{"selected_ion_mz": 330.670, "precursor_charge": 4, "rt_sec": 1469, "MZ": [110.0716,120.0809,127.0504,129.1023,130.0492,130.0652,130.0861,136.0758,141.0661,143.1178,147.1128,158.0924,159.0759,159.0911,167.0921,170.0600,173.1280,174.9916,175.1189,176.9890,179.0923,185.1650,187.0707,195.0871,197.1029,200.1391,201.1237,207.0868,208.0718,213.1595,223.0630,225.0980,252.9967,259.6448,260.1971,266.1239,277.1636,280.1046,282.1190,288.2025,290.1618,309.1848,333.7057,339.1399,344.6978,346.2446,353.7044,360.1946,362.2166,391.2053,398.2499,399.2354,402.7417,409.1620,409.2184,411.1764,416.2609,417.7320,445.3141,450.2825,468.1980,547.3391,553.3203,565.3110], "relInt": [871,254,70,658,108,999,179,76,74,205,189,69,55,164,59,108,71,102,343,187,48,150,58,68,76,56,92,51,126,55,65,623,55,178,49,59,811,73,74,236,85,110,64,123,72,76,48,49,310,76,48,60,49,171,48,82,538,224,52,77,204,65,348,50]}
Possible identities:
* SHWGEGLHQLR [0.99]
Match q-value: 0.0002
Taxon: Homo sapiens
Precursor neutral mass: 1318.651 Da
Order not fixed by the main ion series: S1-H2
Fragment assignments:
imm(H) 110.07
y4++ 277.16
b2+ 225.10
y3+ 416.26
y4+ 553.32
y1+ 175.12
y6++ 362.22
y2+ 288.20
y7-H2O++ 417.73
b4+ 468.20
imm(W) 159.09
b3+ 411.18
a2+ 197.10
y1-NH3+ 158.09
y5++ 333.71
y3-NH3+ 399.24
int. HQ 266.12
int. GE 187.07
int. GE-CO 159.08
b2-H2O+ 207.09
y3-H2O+ 398.25
y6-NH3++ 353.70

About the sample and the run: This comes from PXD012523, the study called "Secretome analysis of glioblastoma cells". The sample is from Homo sapiens. Conditioned medium filtered and concentrated (10 kDa), ethanol-precipitated, trypsin in-solution digest, SPE desalting; 1 µg peptide on nano-RSLC C18 50 cm, 180 min gradient, Q Exactive Plus, DDA top15 HCD. enzyme=trypsin. MS2 fragmentation method: HCD.